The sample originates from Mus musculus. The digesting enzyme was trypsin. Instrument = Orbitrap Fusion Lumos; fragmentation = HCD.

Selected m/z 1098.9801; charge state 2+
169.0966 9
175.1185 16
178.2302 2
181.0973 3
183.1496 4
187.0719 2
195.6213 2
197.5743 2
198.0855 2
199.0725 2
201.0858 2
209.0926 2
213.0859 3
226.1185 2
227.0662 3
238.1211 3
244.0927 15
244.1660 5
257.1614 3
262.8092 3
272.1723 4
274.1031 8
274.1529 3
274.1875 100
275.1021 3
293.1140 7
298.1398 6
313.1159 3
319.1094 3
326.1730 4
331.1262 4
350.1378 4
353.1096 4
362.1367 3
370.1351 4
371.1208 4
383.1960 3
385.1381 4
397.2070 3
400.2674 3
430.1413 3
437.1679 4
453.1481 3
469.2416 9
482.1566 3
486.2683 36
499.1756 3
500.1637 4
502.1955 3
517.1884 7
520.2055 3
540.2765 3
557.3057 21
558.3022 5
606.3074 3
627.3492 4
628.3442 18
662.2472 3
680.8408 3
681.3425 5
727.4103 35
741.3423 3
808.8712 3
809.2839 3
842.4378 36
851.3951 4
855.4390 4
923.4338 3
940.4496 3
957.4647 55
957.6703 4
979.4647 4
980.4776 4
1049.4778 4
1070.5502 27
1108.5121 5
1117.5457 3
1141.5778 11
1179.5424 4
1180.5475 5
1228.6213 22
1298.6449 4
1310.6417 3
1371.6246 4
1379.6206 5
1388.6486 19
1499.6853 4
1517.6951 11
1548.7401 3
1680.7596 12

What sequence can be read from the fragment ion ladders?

Precursor (2+) at m/z 1098.9801: neutral mass 2195.946 Da.

y ions, from the C-terminus, starting at water plus a proton (19.018):
y1 175.1185: +156.1007 = R
y2 274.1875: +99.0690 = V
y4 486.2683: +212.0808 = a gap consistent with D + P
y5 557.3057: +71.0374 = A
y6 628.3442: +71.0385 = A
y7 727.4103: +99.0661 = V
y8 842.4378: +115.0275 = D
y9 957.4647: +115.0269 = maybe D
y10 1070.5502: +113.0855 = L/I
y11 1141.5778: +71.0276 = A
y12 1228.6213: +87.0435 = S
y13 1388.6486: +160.0273 = C(+57.02)
y14 1517.6951: +129.0465 = E
y15 1680.7596: +163.0645 = Y
From the final y ion to the whole peptide (MH+): 516.19 = an unresolved gap

b series, read from the N-terminus, starting from a proton (1.007):
b2 244.0927: +243.0854 = a gap consistent with D + Q, or E + N, or G + W
b3 331.1262: +87.0335 = S
b? 517.1884: +186.0622 = a gap consistent with W, or A + D, or E + G

Partial sequence: [243.0854]S[186.0622]YEC[+57.0215]SAL[115.0269]DVAA[212.0808]VR. L is written for L/I.

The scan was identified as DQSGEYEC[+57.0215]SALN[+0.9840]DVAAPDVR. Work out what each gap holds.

243.0854 = DQ (calculated 243.086)
186.0622 = GE (calculated 186.064)
115.0269 = N[+0.9840] (calculated 115.027)
212.0808 = PD (calculated 212.080)
The peptide's calculated mass is 2195.928 Da.

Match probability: 99%
Ion assignments:
  175.1185 y1
  274.1875 y2
  486.2683 y4
  557.3057 y5
  628.3442 y6
  727.4103 y7
  842.4378 y8
  957.4647 y9
  1070.5502 y10
  1141.5778 y11
  1228.6213 y12
  1388.6486 y13
  1517.6951 y14
  1680.7596 y15
  244.0927 b2
  331.1262 b3
  517.1884 b5
  257.1614 y2-NH3
  469.2416 y4-NH3
  540.2765 y5-NH3
  940.4496 y9-NH3
  606.3074 y12-NH3^2+
  1371.6246 y13-NH3
  1499.6853 y14-H2O
  227.0662 b2-NH3
  313.1159 b3-H2O
  370.1351 b4-H2O
  371.1208 b4-NH3
  499.1756 b5-H2O
  500.1637 b5-NH3
  662.2472 b6-H2O
  169.0966 AP internal
  187.0719 GE internal
  213.0859 PD internal
  274.1031 SGE internal
  275.1021 EY-H2O internal
  293.1140 EY internal
  319.1094 C[+57.0215]SA internal
  350.1378 GEY internal
  383.1960 APDV internal
  437.1679 SGEY internal
  453.1481 YEC[+57.0215] internal